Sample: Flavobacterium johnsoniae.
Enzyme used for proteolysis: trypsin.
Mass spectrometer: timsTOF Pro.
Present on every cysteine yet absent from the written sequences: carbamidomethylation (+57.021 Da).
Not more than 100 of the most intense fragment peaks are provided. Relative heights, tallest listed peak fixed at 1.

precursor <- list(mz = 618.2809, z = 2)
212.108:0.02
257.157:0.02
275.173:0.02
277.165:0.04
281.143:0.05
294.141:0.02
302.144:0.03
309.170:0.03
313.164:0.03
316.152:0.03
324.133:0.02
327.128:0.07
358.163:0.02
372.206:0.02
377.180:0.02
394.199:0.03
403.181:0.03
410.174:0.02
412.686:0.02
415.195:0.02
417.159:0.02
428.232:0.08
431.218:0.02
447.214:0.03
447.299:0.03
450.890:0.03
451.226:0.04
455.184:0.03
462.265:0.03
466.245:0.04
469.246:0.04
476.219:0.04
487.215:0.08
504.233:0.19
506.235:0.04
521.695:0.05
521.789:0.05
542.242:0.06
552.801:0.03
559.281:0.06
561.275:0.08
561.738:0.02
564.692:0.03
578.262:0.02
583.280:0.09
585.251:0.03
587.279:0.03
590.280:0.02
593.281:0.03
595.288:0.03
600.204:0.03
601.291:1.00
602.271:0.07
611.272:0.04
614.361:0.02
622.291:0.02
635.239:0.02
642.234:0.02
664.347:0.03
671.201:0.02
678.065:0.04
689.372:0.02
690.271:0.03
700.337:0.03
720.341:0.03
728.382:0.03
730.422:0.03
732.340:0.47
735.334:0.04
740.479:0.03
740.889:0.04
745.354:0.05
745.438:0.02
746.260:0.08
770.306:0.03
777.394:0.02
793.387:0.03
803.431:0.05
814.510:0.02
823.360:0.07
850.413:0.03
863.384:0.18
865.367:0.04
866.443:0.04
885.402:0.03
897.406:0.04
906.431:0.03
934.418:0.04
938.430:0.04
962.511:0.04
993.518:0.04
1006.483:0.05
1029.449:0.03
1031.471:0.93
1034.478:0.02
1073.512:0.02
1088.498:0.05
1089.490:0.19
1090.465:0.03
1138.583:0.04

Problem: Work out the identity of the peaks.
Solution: 275.173 y2 +QK | 447.214 y4 +GD | 601.291 y6 +PG | 732.340 y7 +M | 863.384 y8 +M | 934.418 y9 +A | 1031.471 y10 +P | 1088.498 y11 +G | 302.144 b3 +FGP | 504.233 b5 +AM | 487.215 y5-17 | 583.280 y6-18 | 358.163 y7-17(2+)

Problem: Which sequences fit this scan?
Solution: FGPAMMPGGDQK (confident)

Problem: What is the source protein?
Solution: 6-phosphogluconate dehydrogenase, decarboxylating (BKM63_16125, A0A1J7CLA0), residues 137 to 148; it is shared, with other genes numbering 1.

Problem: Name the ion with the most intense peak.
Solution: The ion observed at m/z 601.291 is y6. It represents the last 6 residues (PGGDQK), charge 1+.

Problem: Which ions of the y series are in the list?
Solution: y2, y4, y6, y7, y8, y9, y10 and y11.